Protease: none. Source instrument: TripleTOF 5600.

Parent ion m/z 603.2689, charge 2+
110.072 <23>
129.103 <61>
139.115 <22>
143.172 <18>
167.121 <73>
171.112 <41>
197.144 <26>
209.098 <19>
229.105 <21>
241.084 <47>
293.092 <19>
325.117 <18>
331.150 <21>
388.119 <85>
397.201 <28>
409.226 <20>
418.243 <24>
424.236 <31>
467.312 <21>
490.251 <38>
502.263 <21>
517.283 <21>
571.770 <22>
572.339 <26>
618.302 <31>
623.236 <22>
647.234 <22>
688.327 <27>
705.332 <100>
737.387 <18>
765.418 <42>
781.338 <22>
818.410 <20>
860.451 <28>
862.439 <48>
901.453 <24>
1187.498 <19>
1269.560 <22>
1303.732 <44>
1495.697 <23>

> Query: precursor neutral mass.
The value is 1204.523 Da, the product of (m/z − 1.00728) and 2.

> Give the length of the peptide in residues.
It has 9 residues.

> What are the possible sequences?
(pyro)-QEM(ox)ISEQRW, very high, 99%

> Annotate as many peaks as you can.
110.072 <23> [?]
129.103 <61> [?]
139.115 <22> [?]
143.172 <18> [?]
167.121 <73> [?]
171.112 <41> [?]
197.144 <26> [?]
209.098 <19> [?]
229.105 <21> [?]
241.084 <47> [b2]
293.092 <19> [?]
325.117 <18> [?]
331.150 <21> [?]
388.119 <85> [b3]
397.201 <28> [?]
409.226 <20> [?]
418.243 <24> [?]
424.236 <31> [?]
467.312 <21> [?]
490.251 <38> [?]
502.263 <21> [?]
517.283 <21> [?]
571.770 <22> [?]
572.339 <26> [?]
618.302 <31> [y4]
623.236 <22> [?]
647.234 <22> [?]
688.327 <27> [?]
705.332 <100> [y5]
737.387 <18> [?]
765.418 <42> [?]
781.338 <22> [b7-CH4SO]
818.410 <20> [y6]
860.451 <28> [?]
862.439 <48> [?]
901.453 <24> [y7-CH4SO]
1187.498 <19> [?]
1269.560 <22> [?]
1303.732 <44> [?]
1495.697 <23> [?]

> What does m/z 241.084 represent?
The signal at m/z 241.084 corresponds to b2, namely the first 2 residues (QE), charge 1+.